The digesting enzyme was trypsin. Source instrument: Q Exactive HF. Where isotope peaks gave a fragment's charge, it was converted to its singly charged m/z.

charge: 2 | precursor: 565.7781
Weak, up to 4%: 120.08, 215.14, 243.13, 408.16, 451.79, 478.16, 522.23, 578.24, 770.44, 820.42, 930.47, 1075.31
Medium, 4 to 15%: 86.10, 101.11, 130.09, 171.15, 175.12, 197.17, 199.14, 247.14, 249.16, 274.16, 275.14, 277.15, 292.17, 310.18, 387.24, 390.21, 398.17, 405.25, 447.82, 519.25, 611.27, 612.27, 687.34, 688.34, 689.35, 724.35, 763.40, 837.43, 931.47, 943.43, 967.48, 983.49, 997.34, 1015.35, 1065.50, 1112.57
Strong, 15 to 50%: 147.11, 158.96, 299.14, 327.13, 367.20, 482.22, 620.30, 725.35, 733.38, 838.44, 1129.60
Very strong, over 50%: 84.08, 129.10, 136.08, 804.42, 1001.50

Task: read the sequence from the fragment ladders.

Charge 2+ and m/z 565.7781 put the neutral mass of the precursor at 1129.542 Da.

With water plus a proton (19.018) as the starting point, the y ladder from the C-terminus reads:
y1 175.12: +156.10 = R
y? 390.21: +215.09 = a gap (could be N + T, or Q + S, in either order)
y? 519.25: +129.04 = E
y? 620.30: +101.05 = T
y? 733.38: +113.08 = L/I
y? 804.42: +71.04 = A
y? 967.48: +163.06 = Y
From the last y ion up to MH+: 163.07 = Y

We read the b series from the N-terminus, starting from a proton (1.007):
b2 327.13: +326.12 = a mass that would fit Y + Y
b3 398.17: +71.04 = A

These singly charged ions give only part of the sequence: YYALTE[215.09 Da]R. Leu and Ile weigh the same, so both are written L.

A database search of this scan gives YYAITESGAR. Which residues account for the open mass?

215.09 Da is SGA, whose residues add up to 215.091.
The peptide's calculated mass is 1129.540 Da.

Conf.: high, 99%
What each peak is:
136.08 imm Y
804.42 y8
299.14 a2
620.30 y6
367.20 y7 2+
327.13 b2
733.38 y7
86.10 imm L/I
398.17 b3
967.48 y9
390.21 y4
175.12 y1
519.25 y5